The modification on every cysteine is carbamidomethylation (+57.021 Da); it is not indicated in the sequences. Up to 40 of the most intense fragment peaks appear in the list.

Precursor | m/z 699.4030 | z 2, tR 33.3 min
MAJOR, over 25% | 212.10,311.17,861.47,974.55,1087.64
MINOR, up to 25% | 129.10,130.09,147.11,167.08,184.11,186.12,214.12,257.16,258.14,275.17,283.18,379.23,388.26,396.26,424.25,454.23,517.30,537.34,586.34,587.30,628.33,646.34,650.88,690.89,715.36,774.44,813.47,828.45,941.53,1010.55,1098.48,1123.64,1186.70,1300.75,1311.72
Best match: PNVILSKEELQK (99%)
Formula: C62H108N16O20 | Precursor mass error: -0.8 ppm | Intensity explained: 90% | Bond coverage: 11 of 11 | Observed mass: 1396.791 Da | Termini: one end was not made by the enzyme | Order not fixed by the main ion series: none
Ions assigned:
129.10	y1-H2O
130.09	y1-NH3
147.11	y1
184.11	a2
186.12	NV-CO internal
212.10	b2
214.12	NV internal
257.16	y2-H2O
258.14	y2-NH3
275.17	y2
283.18	a3
311.17	b3
388.26	y3
396.26	a4
424.25	b4
517.30	y4
537.34	b5
628.33	y5-H2O
646.34	y5
650.88	y11++
690.89	precursor-NH3++
774.44	y6
861.47	y7
974.55	y8
1010.55	b9
1087.64	y9
1123.64	b10
1186.70	y10
1300.75	y11

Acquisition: The sample: organism: Metallosphaera javensis; material: whole cells; treatment: none (host monoculture). The enzyme used for digestion was trypsin. Spectra were acquired by HCD fragmentation; the instrument was Orbitrap Exploris 480.